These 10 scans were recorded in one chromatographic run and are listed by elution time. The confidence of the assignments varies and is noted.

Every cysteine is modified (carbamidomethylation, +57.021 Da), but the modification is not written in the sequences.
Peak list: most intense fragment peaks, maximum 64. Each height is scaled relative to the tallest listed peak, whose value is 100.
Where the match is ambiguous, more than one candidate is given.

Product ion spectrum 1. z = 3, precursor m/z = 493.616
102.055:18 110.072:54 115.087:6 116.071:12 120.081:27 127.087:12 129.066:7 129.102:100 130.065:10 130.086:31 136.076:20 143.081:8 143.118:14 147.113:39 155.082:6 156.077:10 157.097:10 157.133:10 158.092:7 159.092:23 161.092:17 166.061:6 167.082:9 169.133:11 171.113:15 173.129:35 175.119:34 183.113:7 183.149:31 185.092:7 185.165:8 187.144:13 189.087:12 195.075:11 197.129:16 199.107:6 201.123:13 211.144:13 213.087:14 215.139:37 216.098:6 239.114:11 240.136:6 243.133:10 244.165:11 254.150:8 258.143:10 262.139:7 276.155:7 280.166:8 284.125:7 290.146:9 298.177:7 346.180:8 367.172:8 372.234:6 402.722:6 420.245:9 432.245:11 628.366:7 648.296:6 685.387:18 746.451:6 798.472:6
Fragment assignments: 110.072 H immonium | 129.102 a2 | 130.086 y1-NH3 | 147.113 y1 | 157.097 b2 | 254.150 b3 | 367.172 TQH internal | 420.245 y4
Peptide call: GVPLTQHNLVSSVK - very likely, 90%
Share of listed intensity explained: 28%
Bonds covered: 4 of 13
Order not fixed by the main ion series: G1-V2, L4-V10, S11-V13

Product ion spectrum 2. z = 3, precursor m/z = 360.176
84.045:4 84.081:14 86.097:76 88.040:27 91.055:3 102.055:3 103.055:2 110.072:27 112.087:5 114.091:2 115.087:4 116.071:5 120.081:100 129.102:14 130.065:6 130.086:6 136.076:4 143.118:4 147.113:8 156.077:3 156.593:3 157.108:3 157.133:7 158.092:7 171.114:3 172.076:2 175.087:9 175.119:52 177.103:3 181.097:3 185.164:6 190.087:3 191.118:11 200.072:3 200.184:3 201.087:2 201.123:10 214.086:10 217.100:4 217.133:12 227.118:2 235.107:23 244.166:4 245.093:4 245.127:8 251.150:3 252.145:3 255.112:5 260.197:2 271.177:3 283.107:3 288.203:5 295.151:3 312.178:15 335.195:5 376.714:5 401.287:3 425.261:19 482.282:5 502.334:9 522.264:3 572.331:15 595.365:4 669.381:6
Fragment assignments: 86.097 L/I immonium | 88.040 a1 | 110.072 H immonium | 112.087 R-NH3 immonium | 120.081 F immonium | 156.593 y2 2+ | 157.108 y1-H2O | 158.092 y1-NH3 | 175.119 y1 | 217.133 PF-CO internal | 235.107 a2 | 245.093 b2-H2O | 245.127 PF internal | 251.150 LH internal | 295.151 y2-NH3 | 312.178 y2 | 335.195 y5 2+ | 425.261 y3 | 572.331 y4 | 669.381 y5
Peptide call: DFM[Oxidation]PFLHR - near certain, 99%
Share of listed intensity explained: 66%
Bonds covered: 5 of 7
Order not fixed by the main ion series: D1-M3

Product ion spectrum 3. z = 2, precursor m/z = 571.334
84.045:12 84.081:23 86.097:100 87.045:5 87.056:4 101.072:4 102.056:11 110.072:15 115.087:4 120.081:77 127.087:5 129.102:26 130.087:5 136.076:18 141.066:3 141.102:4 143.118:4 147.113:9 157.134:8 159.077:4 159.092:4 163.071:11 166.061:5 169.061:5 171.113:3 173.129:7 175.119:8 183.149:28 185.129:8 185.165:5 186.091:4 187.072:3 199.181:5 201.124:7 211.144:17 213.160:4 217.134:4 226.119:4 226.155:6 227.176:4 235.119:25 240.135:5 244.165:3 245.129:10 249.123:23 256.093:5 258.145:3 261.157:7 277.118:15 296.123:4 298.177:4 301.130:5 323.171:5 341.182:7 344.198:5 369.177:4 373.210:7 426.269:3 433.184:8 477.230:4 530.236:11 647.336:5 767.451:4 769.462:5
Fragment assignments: 84.045 E-H2O immonium | 84.081 K-NH3 immonium | 86.097 L/I immonium | 102.056 E immonium | 129.102 y1-H2O | 130.087 y1-NH3 | 147.113 y1 | 226.155 y2-H2O | 244.165 y2 | 373.210 y3 | 769.462 b7
Peptide call: KLSMLPVEPK - toss-up, 45%

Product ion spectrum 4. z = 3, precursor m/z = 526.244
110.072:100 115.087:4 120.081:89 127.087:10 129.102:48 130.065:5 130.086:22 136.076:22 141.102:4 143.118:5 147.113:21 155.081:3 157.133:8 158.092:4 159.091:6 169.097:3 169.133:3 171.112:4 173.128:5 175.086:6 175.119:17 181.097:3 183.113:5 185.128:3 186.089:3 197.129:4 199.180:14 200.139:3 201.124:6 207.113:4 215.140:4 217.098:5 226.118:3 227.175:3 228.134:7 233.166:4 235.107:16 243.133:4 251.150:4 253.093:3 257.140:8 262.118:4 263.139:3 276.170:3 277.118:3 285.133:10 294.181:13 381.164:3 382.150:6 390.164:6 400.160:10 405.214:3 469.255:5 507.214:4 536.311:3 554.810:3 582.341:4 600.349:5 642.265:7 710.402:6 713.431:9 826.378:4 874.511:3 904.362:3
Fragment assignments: 110.072 H immonium | 120.081 F immonium | 129.102 y1-H2O | 130.086 y1-NH3 | 147.113 y1 | 215.140 LE-CO internal | 235.107 a2 | 243.133 LE internal | 251.150 HL internal | 253.093 DH internal | 257.140 FH-CO internal | 262.118 FN internal | 276.170 y2-H2O | 277.118 EF internal | 285.133 FH internal | 294.181 y2 | 382.150 b3-H2O | 400.160 b3 | 405.214 y3-H2O | 536.311 y4 | 642.265 b11 2+ | 904.362 b8
Peptide call: DFHFNAGDHLEFK - very likely, 90%
Share of listed intensity explained: 62%
Bonds covered: 5 of 12
Order not fixed by the main ion series: D1-H3, F4-D8, L10-E11

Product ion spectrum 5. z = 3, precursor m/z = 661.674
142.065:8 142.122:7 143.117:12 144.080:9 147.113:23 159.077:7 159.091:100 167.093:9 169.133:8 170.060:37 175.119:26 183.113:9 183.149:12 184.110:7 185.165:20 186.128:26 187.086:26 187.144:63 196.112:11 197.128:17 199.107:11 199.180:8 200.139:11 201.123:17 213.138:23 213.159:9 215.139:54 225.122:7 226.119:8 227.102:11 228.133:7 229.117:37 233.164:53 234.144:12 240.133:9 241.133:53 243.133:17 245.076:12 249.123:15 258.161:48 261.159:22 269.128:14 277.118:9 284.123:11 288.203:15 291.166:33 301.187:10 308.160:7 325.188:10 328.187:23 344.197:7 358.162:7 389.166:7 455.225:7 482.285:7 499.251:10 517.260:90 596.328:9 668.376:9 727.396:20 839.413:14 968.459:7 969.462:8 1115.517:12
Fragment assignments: 147.113 y1 | 159.091 W immonium | 234.144 y2 | 258.161 a2 | 284.123 PEG internal | 291.166 y3 | 325.188 NPI internal | 358.162 LDE internal | 499.251 y5-H2O | 517.260 y5 | 727.396 y7
Peptide call: WVEILDEEKNPIPEGSK - very likely, 90%
Share of listed intensity explained: 30%
Bonds covered: 5 of 16
Order not fixed by the main ion series: W1-N10, P11-I12, P13-E14

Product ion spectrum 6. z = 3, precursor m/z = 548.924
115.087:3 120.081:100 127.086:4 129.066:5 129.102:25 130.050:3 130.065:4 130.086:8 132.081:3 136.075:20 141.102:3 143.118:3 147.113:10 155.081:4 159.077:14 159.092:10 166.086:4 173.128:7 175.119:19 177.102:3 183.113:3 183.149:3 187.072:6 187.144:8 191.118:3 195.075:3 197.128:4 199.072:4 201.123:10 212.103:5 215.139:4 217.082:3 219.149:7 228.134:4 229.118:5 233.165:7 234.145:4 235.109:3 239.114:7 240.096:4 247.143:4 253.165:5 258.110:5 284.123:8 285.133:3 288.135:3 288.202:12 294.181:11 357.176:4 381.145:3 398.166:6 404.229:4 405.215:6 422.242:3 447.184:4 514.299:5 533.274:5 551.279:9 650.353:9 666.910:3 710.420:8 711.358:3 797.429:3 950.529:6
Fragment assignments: 120.081 F immonium | 127.086 PG-CO internal | 129.102 y1-H2O | 130.086 y1-NH3 | 136.075 Y immonium | 147.113 y1 | 155.081 PG internal | 159.077 GE-CO internal | 187.072 GE internal | 195.075 b2-NH3 | 199.072 SE-H2O internal | 201.123 VE-CO internal | 212.103 b2 | 217.082 SE internal | 219.149 FV-CO internal | 229.118 VE internal | 240.096 EQ-H2O internal | 247.143 FV internal | 258.110 EQ internal | 284.123 PGE internal | 294.181 y2 | 357.176 VEQ internal | 381.145 b4-NH3 | 398.166 b4 | 404.229 y3-H2O | 405.215 y3-NH3 | 422.242 y3 | 447.184 PGEY internal | 533.274 y4-H2O | 551.279 y4 | 650.353 y5 | 797.429 y6
Peptide call: NPGEYSEAFVEQFK - near certain, 99%
Share of listed intensity explained: 66%
Bonds covered: 8 of 13
Order not fixed by the main ion series: N1-P2, G3-E4, Y5-A8

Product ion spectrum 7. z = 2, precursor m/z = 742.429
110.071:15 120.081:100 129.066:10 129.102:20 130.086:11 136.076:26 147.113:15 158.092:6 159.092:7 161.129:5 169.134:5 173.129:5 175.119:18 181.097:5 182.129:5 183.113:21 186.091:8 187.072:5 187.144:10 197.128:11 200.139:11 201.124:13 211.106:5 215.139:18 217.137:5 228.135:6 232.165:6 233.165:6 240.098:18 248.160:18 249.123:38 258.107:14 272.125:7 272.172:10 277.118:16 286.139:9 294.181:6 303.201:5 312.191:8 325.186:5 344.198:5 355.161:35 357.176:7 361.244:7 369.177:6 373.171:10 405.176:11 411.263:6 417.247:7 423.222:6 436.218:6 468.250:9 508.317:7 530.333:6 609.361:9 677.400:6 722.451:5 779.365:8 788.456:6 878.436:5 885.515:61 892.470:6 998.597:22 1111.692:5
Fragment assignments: 158.092 y1-NH3 | 175.119 y1 | 272.125 b3 | 294.181 LPT-H2O internal | 312.191 LPT internal | 355.161 b4-H2O | 373.171 b4 | 411.263 PTLV internal | 788.456 y7 | 885.515 y8 | 998.597 y9 | 1111.692 y10
Peptide call: GDVTILPTLVVNSR - very likely, 90%
Share of listed intensity explained: 24%
Bonds covered: 6 of 13
Order not fixed by the main ion series: G1-V3, T8-S13

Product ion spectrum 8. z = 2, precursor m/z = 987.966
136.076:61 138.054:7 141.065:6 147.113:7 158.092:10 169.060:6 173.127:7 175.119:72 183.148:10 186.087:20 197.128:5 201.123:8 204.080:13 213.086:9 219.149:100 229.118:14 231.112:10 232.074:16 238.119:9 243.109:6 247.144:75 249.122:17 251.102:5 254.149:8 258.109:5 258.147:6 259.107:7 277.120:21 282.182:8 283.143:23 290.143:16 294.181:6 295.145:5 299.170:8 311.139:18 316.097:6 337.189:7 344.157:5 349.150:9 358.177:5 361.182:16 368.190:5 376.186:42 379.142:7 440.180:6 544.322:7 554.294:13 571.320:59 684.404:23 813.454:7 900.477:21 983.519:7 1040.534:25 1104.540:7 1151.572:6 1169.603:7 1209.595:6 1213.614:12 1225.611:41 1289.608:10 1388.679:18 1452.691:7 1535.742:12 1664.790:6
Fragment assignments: 136.076 Y immonium | 158.092 y1-NH3 | 175.119 y1 | 186.087 GQ internal | 201.123 VE-CO internal | 219.149 a2 | 229.118 VE internal | 243.109 GQG internal | 247.144 b2 | 249.122 EF-CO internal | 259.107 EF-H2O internal | 277.120 EF internal | 282.182 PLA internal | 283.143 FY-CO internal | 290.143 y2 | 311.139 FY internal | 344.157 y3-NH3 | 349.150 YGQ internal | 358.177 b3-H2O | 361.182 y3 | 376.186 b3 | 440.180 EFY internal | 554.294 y5-NH3 | 571.320 y5 | 684.404 y6 | 900.477 y8 | 983.519 y9-CH4SO | 1040.534 y10-CH4SO | 1104.540 y10 | 1225.611 y12-CH4SO | 1289.608 y12 | 1388.679 y13-CH4SO | 1535.742 y14-CH4SO | 1664.790 y15-CH4SO
Peptide call: FVEFYGQGM[Oxidation]SELPLADR - near certain, 99%
Share of listed intensity explained: 78%
Bonds covered: 10 of 16
Order not fixed by the main ion series: F1-V2, F4-Y5, G6-Q7, G8-M9, S10-E11, P13-L14

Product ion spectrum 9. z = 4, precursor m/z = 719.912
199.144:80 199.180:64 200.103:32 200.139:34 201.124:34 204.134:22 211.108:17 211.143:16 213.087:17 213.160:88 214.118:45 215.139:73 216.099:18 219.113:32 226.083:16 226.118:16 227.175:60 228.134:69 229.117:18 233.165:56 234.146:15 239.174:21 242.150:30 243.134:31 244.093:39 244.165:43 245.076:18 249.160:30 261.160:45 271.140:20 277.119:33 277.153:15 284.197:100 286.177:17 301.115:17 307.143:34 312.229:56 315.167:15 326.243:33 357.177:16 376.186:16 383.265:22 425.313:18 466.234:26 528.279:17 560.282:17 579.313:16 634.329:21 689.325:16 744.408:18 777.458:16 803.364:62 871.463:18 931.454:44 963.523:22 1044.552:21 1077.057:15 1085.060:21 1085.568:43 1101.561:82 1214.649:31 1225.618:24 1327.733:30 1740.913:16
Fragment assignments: 284.197 b3 | 301.115 NEG internal | 312.229 IVV internal | 315.167 EGK internal | 326.243 VLL internal | 357.177 NLE internal | 383.265 b4 | 425.313 IVVL internal | 466.234 y7 2+ | 560.282 y4 | 689.325 y5 | 803.364 y6 | 931.454 y7 | 963.523 y17 2+ | 1044.552 y8 | 1085.060 y19 2+ | 1085.568 y19 2+ 13C | 1101.561 y9 | 1214.649 y10 | 1327.733 y11 | 1740.913 y15
Peptide call: AIVVLLVNEGKGNLELLGLKNEQQER - near certain, 99%
Share of listed intensity explained: 34%
Bonds covered: 13 of 25
Order not fixed by the main ion series: A1-V3, L5-V7, N8-E9, G10-K11, G12-E15, Q23-R26

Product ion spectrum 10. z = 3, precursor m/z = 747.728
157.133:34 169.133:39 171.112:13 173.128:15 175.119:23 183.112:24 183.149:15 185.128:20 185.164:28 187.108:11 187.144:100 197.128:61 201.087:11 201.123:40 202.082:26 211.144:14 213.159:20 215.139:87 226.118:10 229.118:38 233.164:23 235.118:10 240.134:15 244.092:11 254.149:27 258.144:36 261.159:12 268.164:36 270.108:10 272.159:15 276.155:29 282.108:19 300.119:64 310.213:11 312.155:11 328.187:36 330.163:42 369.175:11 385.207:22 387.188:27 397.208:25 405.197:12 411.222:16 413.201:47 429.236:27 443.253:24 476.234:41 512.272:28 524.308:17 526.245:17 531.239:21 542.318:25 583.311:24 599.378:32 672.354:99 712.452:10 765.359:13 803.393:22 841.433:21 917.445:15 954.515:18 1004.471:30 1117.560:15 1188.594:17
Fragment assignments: 157.133 AL-CO internal | 171.112 VA internal | 173.128 LS-CO internal | 183.112 LS-H2O internal | 185.128 AL internal | 185.164 LV-CO internal | 187.144 a2 | 197.128 b2-H2O | 201.087 AE internal | 201.123 LS internal | 202.082 SN internal | 213.159 LV internal | 215.139 b2 | 229.118 LD internal | 254.149 ALS-H2O internal | 258.144 y2-H2O | 268.164 PVA internal | 272.159 ALS internal | 276.155 y2 | 282.108 PSD-H2O internal | 300.119 PSD internal | 310.213 b3-H2O | 312.155 DVP internal | 328.187 LDV internal | 330.163 TLD internal | 387.188 y3-H2O | 397.208 PVAE internal | 405.197 y3 | 413.201 PSDL internal | 429.236 TLDV internal | 443.253 b4 | 476.234 y4 | 512.272 PSDLV internal | 524.308 b5-H2O | 542.318 b5 | 583.311 PSDLVA internal | 672.354 y6 | 803.393 y7 | 841.433 b8 | 917.445 y8 | 954.515 b9 | 1004.471 y9 | 1117.560 y10 | 1188.594 y11
Peptide call: ITLDVPSDLVALSNMPVAEEK - near certain, 99%
Share of listed intensity explained: 80%
Bonds covered: 14 of 20
Order not fixed by the main ion series: I1-T2, L3-D4, P6-D8, P16-V17, E20-K21

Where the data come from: Protein cleavage by trypsin. Fragmentation | HCD.